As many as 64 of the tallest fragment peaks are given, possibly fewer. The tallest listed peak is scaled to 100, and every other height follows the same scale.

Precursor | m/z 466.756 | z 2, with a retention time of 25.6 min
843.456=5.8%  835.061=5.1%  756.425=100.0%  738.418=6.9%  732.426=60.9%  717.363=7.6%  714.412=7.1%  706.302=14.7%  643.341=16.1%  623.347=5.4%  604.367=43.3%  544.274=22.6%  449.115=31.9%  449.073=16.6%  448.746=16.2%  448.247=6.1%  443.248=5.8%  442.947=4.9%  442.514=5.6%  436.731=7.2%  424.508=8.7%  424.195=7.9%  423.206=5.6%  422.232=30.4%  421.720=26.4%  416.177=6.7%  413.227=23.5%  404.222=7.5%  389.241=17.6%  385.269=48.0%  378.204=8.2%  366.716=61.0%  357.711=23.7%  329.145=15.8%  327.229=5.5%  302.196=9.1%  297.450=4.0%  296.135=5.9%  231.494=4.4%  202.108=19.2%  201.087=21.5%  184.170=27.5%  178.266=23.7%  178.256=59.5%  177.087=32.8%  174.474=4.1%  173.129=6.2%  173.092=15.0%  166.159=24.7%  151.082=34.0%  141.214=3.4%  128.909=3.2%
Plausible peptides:
1) AEQSKVLSA	almost certain, 99%
Elemental formula: C39H69N11O15; Matched intensity: 52%; Bond coverage: 7 of 8; Protein: E3 ubiquitin-protein ligase TRIM47 (TRIM47, Q96LD4); Residues: 226-234; Organism: Homo sapiens; Observed mass: 931.497 Da
Marked peaks: 173.092 is a2, 177.087 is y2, 201.087 is b2, 329.145 is b3, 357.711 is y7-H2O²⁺, 366.716 is y7²⁺, 389.241 is y4, 413.227 is b8-H2O²⁺, 416.177 is b4, 422.232 is b8²⁺, 544.274 is b5, 604.367 is y6, 643.341 is b6, 714.412 is y7-H2O, 732.426 is y7, 738.418 is b7-H2O, 756.425 is b7, 843.456 is b8

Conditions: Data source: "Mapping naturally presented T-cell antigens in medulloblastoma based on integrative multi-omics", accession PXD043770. The sample is from Homo sapiens. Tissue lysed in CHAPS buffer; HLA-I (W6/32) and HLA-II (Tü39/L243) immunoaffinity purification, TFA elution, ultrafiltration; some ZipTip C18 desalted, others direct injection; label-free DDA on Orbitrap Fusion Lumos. Sample conditions: material: brain tumor tissue; clinical group: medulloblastoma; extract: HLA class I immunoprecipitation (W6/32). Protease: none. Mass spectrometer Orbitrap Fusion Lumos, fragmentation CID.